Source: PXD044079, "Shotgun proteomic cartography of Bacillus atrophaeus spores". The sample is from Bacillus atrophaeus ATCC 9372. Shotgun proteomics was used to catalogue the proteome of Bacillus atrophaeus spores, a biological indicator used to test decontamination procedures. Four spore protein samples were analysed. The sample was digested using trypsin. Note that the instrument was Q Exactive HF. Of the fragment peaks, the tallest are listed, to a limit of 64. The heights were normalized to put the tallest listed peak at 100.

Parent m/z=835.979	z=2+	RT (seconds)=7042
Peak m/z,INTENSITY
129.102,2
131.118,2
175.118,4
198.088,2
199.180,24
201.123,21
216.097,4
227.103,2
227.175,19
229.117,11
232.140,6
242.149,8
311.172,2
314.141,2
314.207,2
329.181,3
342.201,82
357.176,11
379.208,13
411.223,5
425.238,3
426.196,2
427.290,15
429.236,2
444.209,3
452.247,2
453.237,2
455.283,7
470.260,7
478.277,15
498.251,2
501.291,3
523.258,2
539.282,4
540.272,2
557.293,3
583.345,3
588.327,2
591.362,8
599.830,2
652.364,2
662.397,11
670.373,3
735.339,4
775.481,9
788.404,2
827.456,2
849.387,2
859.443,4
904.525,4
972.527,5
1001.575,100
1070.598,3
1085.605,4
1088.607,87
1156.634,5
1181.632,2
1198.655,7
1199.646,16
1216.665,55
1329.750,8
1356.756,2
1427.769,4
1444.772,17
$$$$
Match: LLDIQSPELAIVFGR
Match confidence: 99%
Modified residues: none; Chemical formula: C77H127N19O22; Bond coverage: 13 of 14; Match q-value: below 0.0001; Protein: DEAD-box ATP-dependent RNA helicase CshA (cshA, A0ABM5M4I0); Taxon: Bacillus atrophaeus; Order taken from the database: none
Peak annotations: 175.118 [y1] | 198.088 [internal-QS-18] | 199.180 [a2] | 201.123 [internal-LD-28] | 216.097 [internal-QS] | 227.103 [internal-PE] | 227.175 [b2] | 229.117 [internal-LD] | 232.140 [y2] | 242.149 [internal-IQ] | 311.172 [internal-IQS-18] | 314.207 [a3] | 329.181 [internal-IQS] | 342.201 [b3] | 357.176 [internal-DIQ] | 379.208 [y3] | 411.223 [internal-PELA] | 427.290 [a4] | 444.209 [internal-DIQS] | 455.283 [b4] | 470.260 [internal-LDIQ] | 478.277 [y4] | 501.291 [y9^2] | 583.345 [b5] | 591.362 [y5] | 599.830 [y11-18^2] | 652.364 [b6-18] | 662.397 [y6] | 670.373 [b6] | 775.481 [y7] | 827.456 [p-17^2] | 904.525 [y8] | 1001.575 [y9] | 1070.598 [y10-18] | 1088.607 [y10] | 1198.655 [y11-18] | 1199.646 [y11-17] | 1216.665 [y11] | 1329.750 [y12] | 1444.772 [y13]